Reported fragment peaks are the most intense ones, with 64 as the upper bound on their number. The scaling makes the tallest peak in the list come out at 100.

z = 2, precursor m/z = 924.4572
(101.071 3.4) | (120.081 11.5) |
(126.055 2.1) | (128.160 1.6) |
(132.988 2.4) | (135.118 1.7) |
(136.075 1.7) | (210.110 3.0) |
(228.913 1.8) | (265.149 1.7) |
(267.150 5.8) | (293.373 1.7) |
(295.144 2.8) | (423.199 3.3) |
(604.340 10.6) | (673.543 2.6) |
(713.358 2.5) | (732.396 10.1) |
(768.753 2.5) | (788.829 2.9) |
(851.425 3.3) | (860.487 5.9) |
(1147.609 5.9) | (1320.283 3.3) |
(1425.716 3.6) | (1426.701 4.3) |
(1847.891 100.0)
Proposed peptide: FFQYDTWKQSTQRL
How sure: 0.90
Modified residues: none
Formula: C86H122N22O24
Calculated monoisotopic mass: 1846.9002 Da
Cleavages seen: 6 of 13
Species: Homo sapiens
Order not shown by the fragments: Y4-D5, T6-W7, S10-L14
Peak annotations:
mz,ion
1847.891,precursor
120.081,immonium F
604.340,y5
732.396,y6
1147.609,y9
860.487,y7
267.150,a2
1425.716,y11
101.071,immonium Q
423.199,b3
295.144,b2
713.358,y11^2
136.075,immonium Y

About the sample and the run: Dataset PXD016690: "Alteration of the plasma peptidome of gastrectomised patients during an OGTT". The sample is from Homo sapiens. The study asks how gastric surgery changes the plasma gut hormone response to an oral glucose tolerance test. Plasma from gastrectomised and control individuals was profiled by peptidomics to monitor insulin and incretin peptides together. The sample: material: blood plasma; extract: acetonitrile precipitation and HLB solid-phase extraction (peptides). Proteolytic digestion was not part of the sample preparation. Data acquired on Q Exactive.